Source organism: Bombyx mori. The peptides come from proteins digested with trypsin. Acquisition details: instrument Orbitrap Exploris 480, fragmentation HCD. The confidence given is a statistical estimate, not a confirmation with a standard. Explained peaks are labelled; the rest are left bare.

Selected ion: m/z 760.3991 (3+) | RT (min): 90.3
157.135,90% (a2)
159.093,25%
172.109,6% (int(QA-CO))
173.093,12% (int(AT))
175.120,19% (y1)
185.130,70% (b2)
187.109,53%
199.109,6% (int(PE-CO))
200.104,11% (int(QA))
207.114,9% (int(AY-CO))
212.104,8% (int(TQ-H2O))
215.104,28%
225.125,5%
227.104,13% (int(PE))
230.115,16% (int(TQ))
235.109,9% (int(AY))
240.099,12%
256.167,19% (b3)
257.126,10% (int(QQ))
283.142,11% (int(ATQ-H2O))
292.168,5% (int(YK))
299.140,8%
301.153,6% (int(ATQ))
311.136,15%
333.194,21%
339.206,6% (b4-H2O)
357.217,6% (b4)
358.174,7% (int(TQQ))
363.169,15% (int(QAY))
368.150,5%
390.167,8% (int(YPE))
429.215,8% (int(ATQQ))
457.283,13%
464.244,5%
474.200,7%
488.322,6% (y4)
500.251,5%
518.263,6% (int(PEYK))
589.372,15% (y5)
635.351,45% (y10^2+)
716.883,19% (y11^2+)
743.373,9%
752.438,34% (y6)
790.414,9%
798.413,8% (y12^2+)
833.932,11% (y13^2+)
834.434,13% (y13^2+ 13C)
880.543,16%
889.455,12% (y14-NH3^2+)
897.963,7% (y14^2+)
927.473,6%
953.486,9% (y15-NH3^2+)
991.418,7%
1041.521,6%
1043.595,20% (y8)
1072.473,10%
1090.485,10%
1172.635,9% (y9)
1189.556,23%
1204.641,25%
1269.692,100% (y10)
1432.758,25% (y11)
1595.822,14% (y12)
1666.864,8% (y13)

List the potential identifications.
1) ALATQQAYYPEYKYTSILR	0.99

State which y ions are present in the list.
y1, y4, y5, y6, y8, y9, y10, y11, y12, y13 and y14.

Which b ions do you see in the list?
b2, b3 and b4.

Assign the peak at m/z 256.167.
At m/z 256.167 the ion is b3, which denotes the first 3 residues (ALA), charge 1+.

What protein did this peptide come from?
Vitellogenin (VG, Q27309), residues 1646 to 1664; it is shared, with other genes numbering 1.